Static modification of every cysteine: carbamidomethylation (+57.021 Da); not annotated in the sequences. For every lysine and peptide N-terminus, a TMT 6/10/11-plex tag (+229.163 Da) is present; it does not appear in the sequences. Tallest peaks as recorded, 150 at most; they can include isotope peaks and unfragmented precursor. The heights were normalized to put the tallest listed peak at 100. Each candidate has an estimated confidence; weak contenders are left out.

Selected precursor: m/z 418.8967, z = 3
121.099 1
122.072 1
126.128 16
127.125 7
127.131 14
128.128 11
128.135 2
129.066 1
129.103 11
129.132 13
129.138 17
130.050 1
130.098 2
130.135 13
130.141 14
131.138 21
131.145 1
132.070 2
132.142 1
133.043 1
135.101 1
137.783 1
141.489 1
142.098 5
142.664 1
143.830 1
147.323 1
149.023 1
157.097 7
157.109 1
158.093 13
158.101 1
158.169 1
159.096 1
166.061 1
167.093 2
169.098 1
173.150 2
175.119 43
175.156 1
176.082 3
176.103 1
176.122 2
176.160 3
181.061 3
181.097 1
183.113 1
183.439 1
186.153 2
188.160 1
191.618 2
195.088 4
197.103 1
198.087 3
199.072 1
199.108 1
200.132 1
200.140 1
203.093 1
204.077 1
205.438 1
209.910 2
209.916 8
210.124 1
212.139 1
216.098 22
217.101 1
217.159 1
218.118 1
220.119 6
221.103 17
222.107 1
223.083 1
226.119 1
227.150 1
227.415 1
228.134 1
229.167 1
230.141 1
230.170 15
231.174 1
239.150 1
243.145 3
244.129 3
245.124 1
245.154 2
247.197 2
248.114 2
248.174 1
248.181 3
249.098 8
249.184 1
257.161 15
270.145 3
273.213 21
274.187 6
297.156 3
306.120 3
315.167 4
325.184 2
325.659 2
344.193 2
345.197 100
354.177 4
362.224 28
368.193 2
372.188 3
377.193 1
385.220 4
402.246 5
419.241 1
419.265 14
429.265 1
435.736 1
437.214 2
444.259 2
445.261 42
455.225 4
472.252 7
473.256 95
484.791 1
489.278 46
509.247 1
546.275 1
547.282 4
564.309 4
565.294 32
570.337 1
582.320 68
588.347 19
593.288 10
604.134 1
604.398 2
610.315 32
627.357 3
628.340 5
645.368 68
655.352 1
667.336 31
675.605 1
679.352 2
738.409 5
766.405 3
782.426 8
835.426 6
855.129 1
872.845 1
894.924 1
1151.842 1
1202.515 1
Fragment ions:
- y1, 175.119
- y2, 274.187
- y3, 402.246
- y4, 489.278
- y5, 588.347
- y6, 645.368
- y7, 782.426
- b1, 345.197
- b2, 473.256
- b3, 610.315
- b4, 667.336
- b5, 766.405
- y1-H2O, 157.109
- y1-NH3, 158.093
- y2-NH3, 257.161
- y3-NH3, 385.220
- y4-NH3, 472.252
- y5-H2O, 570.337
- y6-H2O, 627.357
- y6-NH3, 628.340
- b3-NH3, 593.288
- b4-NH3^2, 325.659
- b6-H2O, 835.426
- a2, 445.261
- a3, 582.320
- a5, 738.409
- int(GV-CO), 129.103
- int(GV), 157.097
- int(HG-CO), 167.093
- int(HG), 195.088
- int(SQ-H2O), 198.087
- int(QV-CO), 200.140
- int(SQ), 216.098
- int(GVS-H2O), 226.119
- int(QV), 228.134
- int(GVS), 244.129
- int(VSQ-H2O), 297.156
- int(VSQ), 315.167
- int(GVSQ), 372.188
- whole tag, 230.170
- reporter ion, 126.128
- reporter ion, 127.125
- reporter ion, 127.131
- reporter ion, 128.128
- reporter ion, 128.135
- reporter ion, 129.132
- reporter ion, 129.138
- reporter ion, 130.135
- reporter ion, 130.141
- reporter ion, 131.138
- reporter ion, 131.145
- reporter ion M+1, 132.142
- int(GV) M+1, 158.101
- y1-NH3 M+1, 159.096
- int(SQ) M+1, 217.101
- whole tag M+1, 231.174
Peptide matches:
- DQHGVSQVR [99%]
Modifications: only the fixed ones; Elemental formula: C49[13C]4H88N17[15N]O17; Monoisotopic mass: 1253.6679 Da; Intensity explained: 77%; Bonds covered: 8 of 8; Order not shown by the fragments: none

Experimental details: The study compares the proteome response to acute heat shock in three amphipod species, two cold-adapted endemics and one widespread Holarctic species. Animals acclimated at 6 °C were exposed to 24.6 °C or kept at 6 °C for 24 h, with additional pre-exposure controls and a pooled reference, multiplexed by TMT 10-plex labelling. The sample: organism: Eulimnogammarus cyaneus; material: whole body; mixed conditions: heat shock (24.6 °C, 24 h), control 6 °C before and after exposition, pooled reference. Digestion enzyme: trypsin. The instrument was Q Exactive. The peak lists were processed by MaxQuant, which moves fragments of known charge to their 1+ m/z.